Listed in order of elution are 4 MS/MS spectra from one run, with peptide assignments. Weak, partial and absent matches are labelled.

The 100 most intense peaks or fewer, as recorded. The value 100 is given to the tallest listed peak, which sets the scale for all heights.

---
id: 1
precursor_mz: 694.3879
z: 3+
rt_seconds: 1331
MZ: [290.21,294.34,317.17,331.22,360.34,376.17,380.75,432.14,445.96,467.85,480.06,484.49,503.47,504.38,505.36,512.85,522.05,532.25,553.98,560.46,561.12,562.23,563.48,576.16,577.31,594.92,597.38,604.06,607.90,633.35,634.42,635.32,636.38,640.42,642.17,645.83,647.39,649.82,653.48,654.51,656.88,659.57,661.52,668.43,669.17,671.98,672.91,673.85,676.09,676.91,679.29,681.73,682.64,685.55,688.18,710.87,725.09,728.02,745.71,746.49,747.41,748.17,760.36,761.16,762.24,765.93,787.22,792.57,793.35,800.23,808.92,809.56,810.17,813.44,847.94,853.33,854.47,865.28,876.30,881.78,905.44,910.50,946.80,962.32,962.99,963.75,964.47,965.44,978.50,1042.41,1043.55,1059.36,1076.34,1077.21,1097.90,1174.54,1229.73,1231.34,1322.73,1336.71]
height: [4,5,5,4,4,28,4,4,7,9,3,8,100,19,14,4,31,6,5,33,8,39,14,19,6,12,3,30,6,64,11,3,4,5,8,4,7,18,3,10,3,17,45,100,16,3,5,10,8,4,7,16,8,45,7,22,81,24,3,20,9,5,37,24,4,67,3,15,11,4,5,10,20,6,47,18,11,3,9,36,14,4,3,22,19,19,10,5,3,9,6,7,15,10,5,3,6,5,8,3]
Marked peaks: {"376.17": "y1", "562.23": "y3", "633.35": "y4", "746.49": "y5", "962.32": "y7", "1076.34": "y8", "1322.73": "y10", "661.52": "y10^2", "503.47": "b5^2", "560.46": "b6^2", "604.06": "b7^2", "668.43": "b8^2", "725.09": "b9^2", "760.36": "b10^2", "853.33": "b12^2", "594.92": "b7-H2O^2", "634.42": "y4 iso1", "747.41": "y5 iso1", "1077.21": "y8 iso1"}
Top candidate: [TMT6plex]-K[TMT6plex]TAMDNSEIAGEK[TMT6plex] [confident]
Modifications: a TMT 6/10/11-plex tag on the N-terminus, a TMT 6/10/11-plex tag on K1 and a TMT 6/10/11-plex tag on K13
From protein: MICOS complex subunit Mic60 (Immt, Q8CAQ8)
Taxon: Mus musculus

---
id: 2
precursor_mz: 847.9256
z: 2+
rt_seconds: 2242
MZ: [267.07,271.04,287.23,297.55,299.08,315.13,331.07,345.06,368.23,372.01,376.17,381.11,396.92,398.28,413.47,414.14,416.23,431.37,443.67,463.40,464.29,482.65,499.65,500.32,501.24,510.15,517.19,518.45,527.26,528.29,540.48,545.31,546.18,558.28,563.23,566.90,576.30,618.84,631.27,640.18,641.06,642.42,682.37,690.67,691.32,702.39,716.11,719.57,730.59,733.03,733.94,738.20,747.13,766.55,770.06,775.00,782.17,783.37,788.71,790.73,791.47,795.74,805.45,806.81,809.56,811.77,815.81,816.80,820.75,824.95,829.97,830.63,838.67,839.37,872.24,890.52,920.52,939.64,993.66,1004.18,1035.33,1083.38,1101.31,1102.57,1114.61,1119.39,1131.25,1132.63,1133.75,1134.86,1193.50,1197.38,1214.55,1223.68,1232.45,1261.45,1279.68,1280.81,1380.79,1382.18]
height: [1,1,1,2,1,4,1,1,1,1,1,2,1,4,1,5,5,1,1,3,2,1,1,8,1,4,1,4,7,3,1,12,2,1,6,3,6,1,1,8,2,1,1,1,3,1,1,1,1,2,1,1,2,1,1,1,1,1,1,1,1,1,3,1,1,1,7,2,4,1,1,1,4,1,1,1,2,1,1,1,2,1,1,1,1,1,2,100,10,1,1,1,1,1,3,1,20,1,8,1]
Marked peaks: {"463.40": "y2", "576.30": "y3", "691.32": "y4", "805.45": "y5", "1035.33": "y7", "518.45": "y7^2", "1132.63": "y8", "566.90": "y8^2", "1279.68": "y9", "1380.79": "y10", "315.13": "b3", "416.23": "b4", "563.23": "b5", "1232.45": "b11", "398.28": "b4-H2O", "545.31": "b5-H2O", "1133.75": "y8 iso1", "1280.81": "y9 iso1"}
Top candidate: NSLTFPDDNDISK[TMT6plex] [confident]
Modifications: a TMT 6/10/11-plex tag on K13

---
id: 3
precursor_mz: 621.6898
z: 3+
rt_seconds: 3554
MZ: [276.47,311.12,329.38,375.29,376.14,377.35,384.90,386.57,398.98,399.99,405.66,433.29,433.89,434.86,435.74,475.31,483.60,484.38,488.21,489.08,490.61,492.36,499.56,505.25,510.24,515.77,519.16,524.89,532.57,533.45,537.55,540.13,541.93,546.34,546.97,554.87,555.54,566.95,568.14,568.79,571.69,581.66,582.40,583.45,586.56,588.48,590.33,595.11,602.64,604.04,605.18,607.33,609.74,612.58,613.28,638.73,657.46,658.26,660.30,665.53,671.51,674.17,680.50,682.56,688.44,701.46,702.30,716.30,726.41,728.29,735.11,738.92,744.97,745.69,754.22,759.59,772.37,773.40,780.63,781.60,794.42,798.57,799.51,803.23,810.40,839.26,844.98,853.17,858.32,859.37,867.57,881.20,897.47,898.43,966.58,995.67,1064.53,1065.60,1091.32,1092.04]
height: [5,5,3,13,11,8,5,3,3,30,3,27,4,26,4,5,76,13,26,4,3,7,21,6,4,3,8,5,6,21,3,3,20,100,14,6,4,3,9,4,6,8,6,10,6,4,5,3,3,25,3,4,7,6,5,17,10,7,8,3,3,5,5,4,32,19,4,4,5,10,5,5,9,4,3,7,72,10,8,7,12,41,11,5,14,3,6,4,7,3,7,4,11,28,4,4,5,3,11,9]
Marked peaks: {"375.29": "y3", "488.21": "y4", "701.46": "y6", "798.57": "y7", "897.47": "y8", "546.34": "y10^2", "604.04": "y11^2", "657.46": "b5", "772.37": "b6", "966.58": "b8", "483.60": "b8^2", "533.45": "b9^2", "581.66": "b10^2", "638.73": "b11^2", "688.44": "b12^2", "744.97": "b13^2", "794.42": "b14^2", "399.99": "b2 or y7^2", "489.08": "y4 iso1", "702.30": "y6 iso1", "773.40": "b6 iso1", "799.51": "y7 iso1"}
Top candidate: [TMT6plex]-VAVSADPN[Ammonia-loss]VPNVIVTR [leaning]

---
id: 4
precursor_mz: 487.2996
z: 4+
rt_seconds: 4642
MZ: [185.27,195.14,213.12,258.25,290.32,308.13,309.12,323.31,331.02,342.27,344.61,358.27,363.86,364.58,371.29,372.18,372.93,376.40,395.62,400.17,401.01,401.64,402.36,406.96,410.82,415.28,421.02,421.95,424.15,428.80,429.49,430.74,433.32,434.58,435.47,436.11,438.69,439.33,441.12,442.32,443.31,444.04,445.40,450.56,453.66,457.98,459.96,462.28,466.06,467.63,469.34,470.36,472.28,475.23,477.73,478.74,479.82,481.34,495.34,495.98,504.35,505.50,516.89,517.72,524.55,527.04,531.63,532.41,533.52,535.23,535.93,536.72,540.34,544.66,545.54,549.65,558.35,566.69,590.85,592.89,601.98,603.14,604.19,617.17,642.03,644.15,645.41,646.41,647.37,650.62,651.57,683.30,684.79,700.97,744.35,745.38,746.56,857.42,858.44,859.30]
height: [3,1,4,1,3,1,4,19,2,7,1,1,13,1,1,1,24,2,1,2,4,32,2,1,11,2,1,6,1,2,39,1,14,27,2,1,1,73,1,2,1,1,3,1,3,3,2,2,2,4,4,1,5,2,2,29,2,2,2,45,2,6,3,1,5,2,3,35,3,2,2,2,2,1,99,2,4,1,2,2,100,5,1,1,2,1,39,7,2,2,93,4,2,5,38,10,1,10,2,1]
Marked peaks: {"376.40": "y1", "433.32": "y2", "410.82": "y5^2", "439.33": "y6^2", "495.98": "y7^2", "545.54": "y8^2", "601.98": "y9^2", "401.64": "y9^3", "651.57": "y10^2", "532.41": "b3", "645.41": "b4", "323.31": "b4^2", "744.35": "b5", "372.93": "b5^2", "857.42": "b6", "429.49": "b6^2", "478.74": "b7^2", "700.97": "b11^2", "504.35": "a3", "363.86": "y8^3 or b5-H2O^2", "533.52": "b3 iso1", "646.41": "b4 iso1", "745.38": "b5 iso1", "858.44": "b6 iso1"}
Top candidate: [TMT6plex]-GNMIVIVLGHHLGK[TMT6plex] [confident]
Modifications: a TMT 6/10/11-plex tag on the N-terminus and a TMT 6/10/11-plex tag on K14

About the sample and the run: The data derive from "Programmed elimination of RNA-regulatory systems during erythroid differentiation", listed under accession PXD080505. Species in the dataset: Homo sapiens and Mus musculus. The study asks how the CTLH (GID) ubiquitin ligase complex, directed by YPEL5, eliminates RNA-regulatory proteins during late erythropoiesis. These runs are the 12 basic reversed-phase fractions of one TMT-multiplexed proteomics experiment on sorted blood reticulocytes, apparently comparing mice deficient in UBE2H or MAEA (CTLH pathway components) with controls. Experimental condition: material: sorted blood reticulocytes; method: TMT multiplexed, SPS-MS3 with FAIMS; fraction: BPRP fraction 05. Proteolytic enzyme: trypsin. The peptide ions were fragmented by CID. Fragments were measured at unit resolution, so match them within 0.5 m/z.